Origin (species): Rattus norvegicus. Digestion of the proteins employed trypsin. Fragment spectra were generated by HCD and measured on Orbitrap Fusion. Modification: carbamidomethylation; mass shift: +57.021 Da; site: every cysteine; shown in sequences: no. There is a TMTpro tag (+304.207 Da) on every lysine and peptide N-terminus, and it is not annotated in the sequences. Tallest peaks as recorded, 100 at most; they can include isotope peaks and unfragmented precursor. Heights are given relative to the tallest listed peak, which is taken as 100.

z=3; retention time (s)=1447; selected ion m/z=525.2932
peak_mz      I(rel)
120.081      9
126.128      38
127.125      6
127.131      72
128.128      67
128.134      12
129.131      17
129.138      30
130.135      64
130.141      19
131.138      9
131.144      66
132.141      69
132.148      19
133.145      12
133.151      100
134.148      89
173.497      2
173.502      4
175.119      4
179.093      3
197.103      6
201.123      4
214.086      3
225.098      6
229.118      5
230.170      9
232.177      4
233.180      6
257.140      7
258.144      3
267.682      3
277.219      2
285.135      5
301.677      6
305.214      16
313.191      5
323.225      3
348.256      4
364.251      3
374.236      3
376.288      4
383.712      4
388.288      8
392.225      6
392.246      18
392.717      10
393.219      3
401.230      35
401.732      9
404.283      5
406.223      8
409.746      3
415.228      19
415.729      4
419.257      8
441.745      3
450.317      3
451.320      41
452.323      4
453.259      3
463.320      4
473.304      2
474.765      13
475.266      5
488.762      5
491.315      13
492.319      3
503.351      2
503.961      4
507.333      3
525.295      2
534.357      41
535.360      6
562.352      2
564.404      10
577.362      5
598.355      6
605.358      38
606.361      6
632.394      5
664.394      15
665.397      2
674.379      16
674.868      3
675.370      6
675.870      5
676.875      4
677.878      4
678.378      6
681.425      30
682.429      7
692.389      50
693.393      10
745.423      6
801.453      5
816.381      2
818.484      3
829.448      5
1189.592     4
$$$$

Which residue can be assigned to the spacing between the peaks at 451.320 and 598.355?
Measured gap 147.035 versus residue mass 147.035: a match to methionine (M) with oxidation.

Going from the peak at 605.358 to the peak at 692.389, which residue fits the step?
The gap is 87.031, which matches serine (S), residue mass 87.032.

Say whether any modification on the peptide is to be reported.
Affirmative: oxidation on M7.

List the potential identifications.
SVNSHFM[Oxidation]K 99%

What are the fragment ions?
451.320 y(1)+, 598.355 y(2)+, 745.423 y(3)+, 441.745 y(4)++, 392.246 b(1)+, 491.315 b(2)+, 605.358 b(3)+, 692.389 b(4)+, 829.448 b(5)+, 415.228 b(5)++, 488.762 b(6)++, 534.357 y(2)-CH4SO+, 681.425 y(3)-CH4SO+, 818.484 y(4)-CH4SO+, 409.746 y(4)-CH4SO++, 473.304 b(2)-H2O+, 674.379 b(4)-H2O+, 675.370 b(4)-NH3+, 406.223 b(5)-H2O++, 364.251 a(1)+, 463.320 a(2)+, 577.362 a(3)+, 664.394 a(4)+, 801.453 a(5)+, 503.961 precursor-CH4SO+++, 525.295 precursor+++, 120.081 immonium F, 305.214 cleaved tag, 126.128 tag reporter, 127.125 tag reporter, 127.131 tag reporter, 128.128 tag reporter, 128.134 tag reporter, 129.131 tag reporter, 129.138 tag reporter, 130.135 tag reporter, 130.141 tag reporter, 131.138 tag reporter, 131.144 tag reporter, 132.141 tag reporter, 132.148 tag reporter, 133.145 tag reporter, 133.151 tag reporter, 134.148 tag reporter, 415.729 b(5)++ 13C, 452.323 y(1)+ 13C, 492.319 b(2)+ 13C, 535.360 y(2)-CH4SO+ 13C, 606.361 b(3)+ 13C, 665.397 a(4)+ 13C, 682.429 y(3)-CH4SO+ 13C, 693.393 b(4)+ 13C